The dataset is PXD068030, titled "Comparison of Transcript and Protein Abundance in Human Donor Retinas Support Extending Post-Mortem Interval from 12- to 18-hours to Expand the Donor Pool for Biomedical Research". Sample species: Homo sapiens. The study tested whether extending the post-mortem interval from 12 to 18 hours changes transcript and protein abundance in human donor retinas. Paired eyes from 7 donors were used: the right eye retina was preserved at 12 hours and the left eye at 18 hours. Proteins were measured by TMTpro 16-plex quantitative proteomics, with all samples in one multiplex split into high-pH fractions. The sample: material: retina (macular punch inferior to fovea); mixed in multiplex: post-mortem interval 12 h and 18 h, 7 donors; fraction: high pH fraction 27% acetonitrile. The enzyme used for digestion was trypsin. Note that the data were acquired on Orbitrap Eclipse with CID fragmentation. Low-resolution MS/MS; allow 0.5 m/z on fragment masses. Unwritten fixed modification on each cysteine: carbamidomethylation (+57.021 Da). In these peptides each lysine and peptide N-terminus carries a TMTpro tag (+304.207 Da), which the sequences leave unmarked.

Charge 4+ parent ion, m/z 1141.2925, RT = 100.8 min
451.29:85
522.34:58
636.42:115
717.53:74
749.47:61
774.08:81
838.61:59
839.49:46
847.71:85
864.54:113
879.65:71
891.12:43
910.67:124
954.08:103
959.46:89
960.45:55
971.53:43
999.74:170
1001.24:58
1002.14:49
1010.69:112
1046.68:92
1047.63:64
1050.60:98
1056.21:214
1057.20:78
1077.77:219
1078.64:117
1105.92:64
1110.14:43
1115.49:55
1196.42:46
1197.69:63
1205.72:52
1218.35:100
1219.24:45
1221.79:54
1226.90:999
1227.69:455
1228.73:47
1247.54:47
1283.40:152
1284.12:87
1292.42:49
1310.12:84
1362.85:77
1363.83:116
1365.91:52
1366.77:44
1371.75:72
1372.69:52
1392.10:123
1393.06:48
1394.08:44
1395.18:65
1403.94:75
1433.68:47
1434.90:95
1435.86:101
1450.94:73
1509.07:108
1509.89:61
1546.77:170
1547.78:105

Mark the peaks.
451.29 y1 +K, 522.34 y2 +A, 636.42 y3 +N, 749.47 y4 +L, 864.54 y5 +D, 1050.60 y6 +W, 1197.69 y7 +F, 879.65 y12++, 1077.77 y15++ +PWI, 1226.90 y18++ +PSN, 1283.40 y19++ +L, 1392.10 y21++ +GC, 1509.07 y23++ +M[+15.9949]S, 959.46 b5, 1046.68 b6 +S, 1247.54 b8 +SN, 1433.68 b10 +DA, 1546.77 b11 +I, 774.08 b11++, 1056.21 b16++, 1115.49 b7-H2O, 960.45 b5 isotope, 1047.63 b6 isotope, 1547.78 b11 isotope

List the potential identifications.
YSEQFSSNDAIM[+15.9949]SGCLPSNPWITDDTQFWDLNAK, very high

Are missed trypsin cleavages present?
None were missed.